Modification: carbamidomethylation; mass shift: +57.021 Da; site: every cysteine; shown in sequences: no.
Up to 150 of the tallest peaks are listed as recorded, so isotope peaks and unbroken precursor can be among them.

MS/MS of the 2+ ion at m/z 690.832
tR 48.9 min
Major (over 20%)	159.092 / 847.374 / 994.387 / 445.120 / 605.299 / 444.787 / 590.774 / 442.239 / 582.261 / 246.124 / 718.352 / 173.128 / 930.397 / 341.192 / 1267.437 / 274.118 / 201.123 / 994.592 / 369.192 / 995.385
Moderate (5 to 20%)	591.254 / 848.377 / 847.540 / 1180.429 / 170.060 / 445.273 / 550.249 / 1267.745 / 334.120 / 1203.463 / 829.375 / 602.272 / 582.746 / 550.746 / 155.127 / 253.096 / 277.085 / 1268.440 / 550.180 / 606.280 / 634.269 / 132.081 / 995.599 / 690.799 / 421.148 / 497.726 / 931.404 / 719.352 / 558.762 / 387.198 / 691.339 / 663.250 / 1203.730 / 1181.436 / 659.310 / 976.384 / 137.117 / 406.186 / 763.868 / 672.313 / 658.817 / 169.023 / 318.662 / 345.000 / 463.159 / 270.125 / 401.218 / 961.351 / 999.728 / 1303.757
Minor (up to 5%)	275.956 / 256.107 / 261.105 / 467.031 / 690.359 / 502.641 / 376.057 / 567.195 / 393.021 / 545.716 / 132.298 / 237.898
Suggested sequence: ISWM[Oxidation]EIYTGEK[Label:13C(6)15N(2)] - 0.99
Modifications: oxidation on M4 and a heavy SILAC label on K11; Molecular formula: C56[13C]6H93N11[15N]2O20S; Intensity explained: 31%; Backbone bonds with an ion: 6 of 10; Protein: Isocitrate dehydrogenase [NADP] (icd, P08200); Measured neutral mass: 1379.649 Da
Explained peaks:
155.127,y(1)
341.192,y(3)
442.239,y(4)
605.299,y(5)
497.726,y(8)++
590.774,y(9)++
201.123,b(2)
387.198,b(3)
137.117,y(1)-H2O
582.261,y(9)-NH3++
369.192,b(3)-H2O
173.128,a(2)
421.148,internal SWM[Oxidation]
463.159,internal WM[Oxidation]E
159.092,immonium W

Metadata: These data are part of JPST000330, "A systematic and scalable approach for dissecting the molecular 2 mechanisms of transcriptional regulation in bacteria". The sample was sourced from Escherichia coli. Protease used: trypsin. The mass spectrometer used was LTQ Orbitrap Elite, with HCD as the fragmentation method.